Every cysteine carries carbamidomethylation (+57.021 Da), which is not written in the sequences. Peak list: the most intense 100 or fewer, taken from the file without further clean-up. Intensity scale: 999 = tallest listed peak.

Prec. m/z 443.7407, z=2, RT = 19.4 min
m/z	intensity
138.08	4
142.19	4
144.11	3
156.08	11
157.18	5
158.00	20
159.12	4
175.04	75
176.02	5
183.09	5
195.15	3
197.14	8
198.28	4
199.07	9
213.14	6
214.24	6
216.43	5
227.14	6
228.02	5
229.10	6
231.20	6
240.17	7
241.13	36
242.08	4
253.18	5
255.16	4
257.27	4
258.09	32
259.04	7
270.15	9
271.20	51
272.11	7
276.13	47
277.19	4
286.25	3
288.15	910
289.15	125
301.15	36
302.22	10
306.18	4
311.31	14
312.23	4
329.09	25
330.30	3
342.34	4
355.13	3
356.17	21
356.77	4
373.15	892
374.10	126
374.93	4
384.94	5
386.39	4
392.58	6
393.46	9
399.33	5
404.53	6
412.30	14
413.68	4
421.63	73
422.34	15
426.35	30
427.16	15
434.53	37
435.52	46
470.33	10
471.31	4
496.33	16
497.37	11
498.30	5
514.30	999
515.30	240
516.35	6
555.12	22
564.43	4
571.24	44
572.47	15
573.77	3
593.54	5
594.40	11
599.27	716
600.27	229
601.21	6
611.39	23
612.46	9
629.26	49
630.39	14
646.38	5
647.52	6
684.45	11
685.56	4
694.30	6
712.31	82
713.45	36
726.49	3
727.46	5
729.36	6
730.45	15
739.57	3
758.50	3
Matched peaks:
- 175.04: y1+
- 288.15: y2+
- 514.30: y4+
- 629.26: y5+
- 258.09: b2+
- 373.15: b3+
- 599.27: b5+
- 712.31: b6+
- 271.20: y2-NH3+
- 611.39: y5-H2O+
- 241.13: b2-NH3+
- 356.17: b3-NH3+
- 571.24: a5+
- 374.10: b3+ M+1
- 515.30: y4+ M+1
- 600.27: b5+ M+1
- 612.46: y5-H2O+ M+1
- 630.39: y5+ M+1
- 713.45: b6+ M+1
Plausible peptides:
- TRDPELR, probability 95%
Mods: none
Formula: C36H63N13O13
Precursor mass error: +0.0 ppm
Matched intensity: 83%
Backbone bonds with an ion: 4 of 6
From protein: Single-stranded DNA-binding protein (HNR31_001118, A0A7V9Z5J9)
Neutral mass: 885.467 Da

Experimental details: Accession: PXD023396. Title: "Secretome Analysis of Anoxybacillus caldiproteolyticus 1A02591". The sample comes from Thermaerobacillus caldiproteolyticus. The peptides result from digestion with trypsin. Mass spectrometer LTQ Orbitrap Elite, fragmentation CID. Fragment tolerance: 0.5 m/z.